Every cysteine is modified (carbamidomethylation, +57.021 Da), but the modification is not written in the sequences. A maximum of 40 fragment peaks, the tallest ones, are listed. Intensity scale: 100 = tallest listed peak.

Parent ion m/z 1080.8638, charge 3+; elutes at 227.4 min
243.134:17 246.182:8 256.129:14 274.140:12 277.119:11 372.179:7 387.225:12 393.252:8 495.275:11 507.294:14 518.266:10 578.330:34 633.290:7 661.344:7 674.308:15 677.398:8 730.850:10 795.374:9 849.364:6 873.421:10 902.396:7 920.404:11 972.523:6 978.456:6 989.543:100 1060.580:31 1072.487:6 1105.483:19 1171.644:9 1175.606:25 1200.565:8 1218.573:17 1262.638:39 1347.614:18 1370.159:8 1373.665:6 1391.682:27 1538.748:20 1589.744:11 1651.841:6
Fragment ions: y2 +VK (246.182) | y3 +F (393.252) | y4 +N (507.294) | y5 +A (578.330) | y6 +V (677.398) | y9 +PNT (989.543) | y9++ (495.275) | y10 +A (1060.580) | y11 +D (1175.606) | y12 +S (1262.638) | y13 +E (1391.682) | y14 +F (1538.748) | y15 +L (1651.841) | b3 +TTA (274.140) | b4 +L (387.225) | b5 +M (518.266) | b6 +D (633.290) | b8 +TD (849.364) | b9 +A (920.404) | b11 +GQ (1105.483) | b12 +I (1218.573) | b13 +E (1347.614) | b15 +LE (1589.744) | y9-NH3 (972.523) | y13-H2O (1373.665) | b3-H2O (256.129) | b9-H2O (902.396) | b12-H2O (1200.565) | int IE (243.134) | int FE (277.119) | int ELE (372.179)
Ranking: {"TTALMDTDAGQIELELFESDAPNTVANFVK": "almost certain"}
Modifications: none | Error: +4.7 ppm | Bond coverage: 21 of 29 | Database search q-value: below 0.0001 | Precursor neutral mass: 3239.570 Da

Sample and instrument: Proteins were subjected to digestion with trypsin. MS2 spectra: HCD, acquired on Q Exactive.